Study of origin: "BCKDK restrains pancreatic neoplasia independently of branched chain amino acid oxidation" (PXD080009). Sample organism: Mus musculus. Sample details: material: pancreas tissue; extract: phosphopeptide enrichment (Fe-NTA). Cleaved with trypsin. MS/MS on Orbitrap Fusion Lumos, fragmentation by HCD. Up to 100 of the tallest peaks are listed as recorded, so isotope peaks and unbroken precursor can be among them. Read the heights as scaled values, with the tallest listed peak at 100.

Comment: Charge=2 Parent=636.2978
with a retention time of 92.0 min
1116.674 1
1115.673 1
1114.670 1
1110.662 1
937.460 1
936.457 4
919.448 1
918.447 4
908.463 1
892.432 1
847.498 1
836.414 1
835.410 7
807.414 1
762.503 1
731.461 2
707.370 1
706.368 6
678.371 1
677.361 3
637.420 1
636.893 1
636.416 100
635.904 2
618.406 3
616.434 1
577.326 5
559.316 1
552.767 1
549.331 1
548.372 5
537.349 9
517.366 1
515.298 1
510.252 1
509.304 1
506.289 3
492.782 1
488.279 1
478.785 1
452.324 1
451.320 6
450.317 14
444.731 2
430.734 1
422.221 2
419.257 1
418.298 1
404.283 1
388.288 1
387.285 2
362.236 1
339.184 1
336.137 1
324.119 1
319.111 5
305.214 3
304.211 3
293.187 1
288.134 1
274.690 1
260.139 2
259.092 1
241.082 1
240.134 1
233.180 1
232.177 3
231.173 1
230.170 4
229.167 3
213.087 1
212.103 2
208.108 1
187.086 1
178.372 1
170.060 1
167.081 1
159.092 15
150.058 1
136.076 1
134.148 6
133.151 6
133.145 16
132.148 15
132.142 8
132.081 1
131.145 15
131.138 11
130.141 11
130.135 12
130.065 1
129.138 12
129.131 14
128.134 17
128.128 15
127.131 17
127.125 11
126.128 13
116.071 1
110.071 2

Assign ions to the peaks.
ion	m/z
y1 +M	150.058
y2 +W	336.137
b1 +[TMTpro]-N	419.257
b2 +S	506.289
b3 +A	577.326
b4 +E	706.368
b5 +E	835.410
b6 +T	936.457
b2-H2O	488.279
b3-H2O	559.316
b6-H2O	918.447
a3	549.331
a4	678.371
a5	807.414
a6	908.463
immonium W	159.092
intact tag	305.214
tag reporter	126.128
tag reporter	127.125
tag reporter	127.131
tag reporter	128.128
tag reporter	128.134
tag reporter	129.131
tag reporter	129.138
tag reporter	130.135
tag reporter	130.141
tag reporter	131.138
tag reporter	131.145
tag reporter	132.142
tag reporter	132.148
tag reporter	133.145
tag reporter	133.151
tag reporter	134.148
b4 iso1	707.370
b5 iso1	836.414
b6-H2O iso1	919.448
b6 iso1	937.460

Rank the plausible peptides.
  [TMTpro]-NSAEETWM (99%)

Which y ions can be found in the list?
y1 and y2.

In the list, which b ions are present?
b1, b2, b3, b4, b5 and b6.

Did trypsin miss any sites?
Zero missed sites.